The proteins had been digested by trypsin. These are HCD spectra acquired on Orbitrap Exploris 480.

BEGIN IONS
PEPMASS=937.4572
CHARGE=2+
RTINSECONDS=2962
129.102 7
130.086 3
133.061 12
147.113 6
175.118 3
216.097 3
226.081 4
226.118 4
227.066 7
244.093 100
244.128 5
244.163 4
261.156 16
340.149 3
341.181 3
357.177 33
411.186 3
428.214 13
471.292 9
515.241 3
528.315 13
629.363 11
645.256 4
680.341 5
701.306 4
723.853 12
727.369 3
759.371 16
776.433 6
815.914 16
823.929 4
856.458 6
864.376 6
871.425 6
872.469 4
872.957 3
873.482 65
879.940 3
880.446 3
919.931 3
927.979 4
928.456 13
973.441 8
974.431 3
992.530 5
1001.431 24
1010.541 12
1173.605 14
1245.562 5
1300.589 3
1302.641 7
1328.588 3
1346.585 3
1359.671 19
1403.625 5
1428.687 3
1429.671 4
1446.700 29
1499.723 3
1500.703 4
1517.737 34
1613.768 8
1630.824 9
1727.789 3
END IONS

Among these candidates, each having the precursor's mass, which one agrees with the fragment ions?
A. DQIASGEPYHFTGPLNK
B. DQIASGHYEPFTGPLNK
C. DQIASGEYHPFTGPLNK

DQIASGEYHPFTGPLNK, listed as C.

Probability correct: 0.99
Assigned peaks: 147.113 is y1, 261.156 is y2, 471.292 is y4, 528.315 is y5, 629.363 is y6, 776.433 is y7, 873.482 is y8, 1010.541 is y9, 1173.605 is y10, 1302.641 is y11, 1359.671 is y12, 680.341 is y12(2+), 1446.700 is y13, 723.853 is y13(2+), 1517.737 is y14, 759.371 is y14(2+), 1630.824 is y15, 815.914 is y15(2+), 879.940 is y16(2+), 244.093 is b2, 357.177 is b3, 428.214 is b4, 515.241 is b5, 701.306 is b7, 864.376 is b8, 1001.431 is b9, 1245.562 is b11, 1403.625 is b13, 1613.768 is b15, 1727.789 is b16, 129.102 is y1-18, 130.086 is y1-17, 244.128 is y2-17, 856.458 is y8-17, 992.530 is y9-18, 1428.687 is y13-18, 1429.671 is y13-17, 1499.723 is y14-18, 871.425 is y16-17(2+), 226.081 is b2-18, 227.066 is b2-17, 340.149 is b3-17, 411.186 is b4-17, 1328.588 is b12-18, 216.097 is a2, 973.441 is a9, 928.456 is precursor-18(2+), 880.446 is y16(2+) isotope